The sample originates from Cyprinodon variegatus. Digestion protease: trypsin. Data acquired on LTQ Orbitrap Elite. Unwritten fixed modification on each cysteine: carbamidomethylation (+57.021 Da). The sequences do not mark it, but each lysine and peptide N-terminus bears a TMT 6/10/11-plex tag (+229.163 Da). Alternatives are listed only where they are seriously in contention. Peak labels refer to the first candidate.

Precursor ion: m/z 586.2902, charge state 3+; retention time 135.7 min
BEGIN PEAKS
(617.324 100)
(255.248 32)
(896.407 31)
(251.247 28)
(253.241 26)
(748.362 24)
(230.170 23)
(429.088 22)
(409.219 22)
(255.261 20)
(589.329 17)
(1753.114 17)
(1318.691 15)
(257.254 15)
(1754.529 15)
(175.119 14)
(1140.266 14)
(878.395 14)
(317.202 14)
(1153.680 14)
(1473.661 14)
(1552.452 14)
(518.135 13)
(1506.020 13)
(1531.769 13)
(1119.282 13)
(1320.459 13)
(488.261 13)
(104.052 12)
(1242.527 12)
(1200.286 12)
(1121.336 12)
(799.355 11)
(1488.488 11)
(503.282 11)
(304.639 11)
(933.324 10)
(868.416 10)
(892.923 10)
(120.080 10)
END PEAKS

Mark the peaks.
  617.32 b3
  896.41 y8
  748.36 b4
  230.17 cleaved tag
  409.22 y3
  589.33 a3
  175.12 y1
  878.40 y8-H2O
  317.20 b1
  104.05 Imm-M
  799.36 y7
  503.28 b2
  120.08 Imm-F

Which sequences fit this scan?
SWNMLPTSSDFSR
Match confidence: secure, 99%

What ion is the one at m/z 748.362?
Assignment for m/z 748.362: b4, i.e. the first 4 residues (SWNM), charge 1+.

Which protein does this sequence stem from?
Sulfurtransferase (A0A3Q2CC19), residues 69 to 81.

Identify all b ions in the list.
b1, b2, b3 and b4.

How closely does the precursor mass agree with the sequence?
The calculated m/z equals 586.2890; accordingly, the error equals +2.0 ppm.